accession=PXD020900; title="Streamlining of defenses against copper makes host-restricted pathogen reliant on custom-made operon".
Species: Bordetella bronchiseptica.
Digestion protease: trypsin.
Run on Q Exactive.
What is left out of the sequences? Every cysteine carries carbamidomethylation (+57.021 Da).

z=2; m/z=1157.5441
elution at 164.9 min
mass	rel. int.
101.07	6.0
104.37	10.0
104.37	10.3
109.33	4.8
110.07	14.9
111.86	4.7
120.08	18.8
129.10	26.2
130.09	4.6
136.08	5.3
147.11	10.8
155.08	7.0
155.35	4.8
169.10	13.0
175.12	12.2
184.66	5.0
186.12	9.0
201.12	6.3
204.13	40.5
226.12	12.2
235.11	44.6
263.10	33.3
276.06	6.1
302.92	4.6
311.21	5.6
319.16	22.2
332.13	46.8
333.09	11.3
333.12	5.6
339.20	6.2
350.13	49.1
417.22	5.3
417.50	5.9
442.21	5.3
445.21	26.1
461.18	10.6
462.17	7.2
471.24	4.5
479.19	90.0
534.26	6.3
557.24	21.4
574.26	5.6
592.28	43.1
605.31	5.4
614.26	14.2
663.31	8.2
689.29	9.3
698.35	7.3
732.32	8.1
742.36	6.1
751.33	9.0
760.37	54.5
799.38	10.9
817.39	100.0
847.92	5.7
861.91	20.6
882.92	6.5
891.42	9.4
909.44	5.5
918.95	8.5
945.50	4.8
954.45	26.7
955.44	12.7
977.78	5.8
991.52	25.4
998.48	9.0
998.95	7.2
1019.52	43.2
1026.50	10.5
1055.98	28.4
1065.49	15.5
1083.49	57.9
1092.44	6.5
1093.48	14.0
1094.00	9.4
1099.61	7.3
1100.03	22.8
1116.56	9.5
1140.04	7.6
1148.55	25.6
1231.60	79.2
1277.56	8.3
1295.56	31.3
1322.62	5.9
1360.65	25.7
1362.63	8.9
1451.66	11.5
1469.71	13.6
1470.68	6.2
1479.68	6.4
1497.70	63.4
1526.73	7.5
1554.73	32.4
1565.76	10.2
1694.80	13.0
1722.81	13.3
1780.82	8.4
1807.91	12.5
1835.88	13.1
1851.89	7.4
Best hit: DFSLASELRPDEHGPALCDGK (near certain)
Modified residues: only the fixed ones; Monoisotopic mass: 2313.0696 Da; Mass error: +1.8 ppm; Matched intensity: 84%; Bond coverage: 18 of 20; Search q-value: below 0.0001; Protein match: TRAP transporter solute receptor, TAXI family (L490_3055, A0ABR4RBG6); Protein positions: 181-201; Measured neutral mass: 2313.074 Da
Peak labels: y1 +K (147.11), y2 +G (204.13), y3 +D (319.16), y4 +C (479.19), y5 +L (592.28), y6 +A (663.31), y7 +P (760.37), y8 +G (817.39), y9 +H (954.45), y10 +E (1083.49), y12 +PD (1295.56), y13 +R (1451.66), y16 +SEL (1780.82), y17 +A (1851.89), y19^2+ +SL (1026.50), y20^2+ +F (1100.03), b2 +DF (263.10), b3 +S (350.13), b5 +LA (534.26), b9 (1019.52), b10 +P (1116.56), b11 +D (1231.60), b12 +E (1360.65), b13 +H (1497.70), b14 +G (1554.73), b16 +PA (1722.81), b16^2+ (861.91), b17 +L (1835.88), b18^2+ +C (998.48), b19^2+ +D (1055.98), y1-18 (129.10), y1-17 (130.09), y2-18 (186.12), y4-18 (461.18), y4-17 (462.17), y5-18 (574.26), y7-18 (742.36), y8-18 (799.38), y10-18 (1065.49), y12-18 (1277.56), b3-18 (332.13), b4-18 (445.21), b7-18 (732.32), b13-18 (1479.68), b17-18^2+ (909.44), a2 (235.11), a9 (991.52), a13 (1469.71), a14 (1526.73), a17 (1807.91), parent-18^2+ (1148.55), int. GP (155.08), int. PA (169.10), int. SL (201.12), int. GPA (226.12), int. CD (276.06), int. CDG (333.09), int. GPAL (339.20), int. PALC (442.21), int. PALCD (557.24), int. PALCDG (614.26), imm. H (110.07), imm. F (120.08)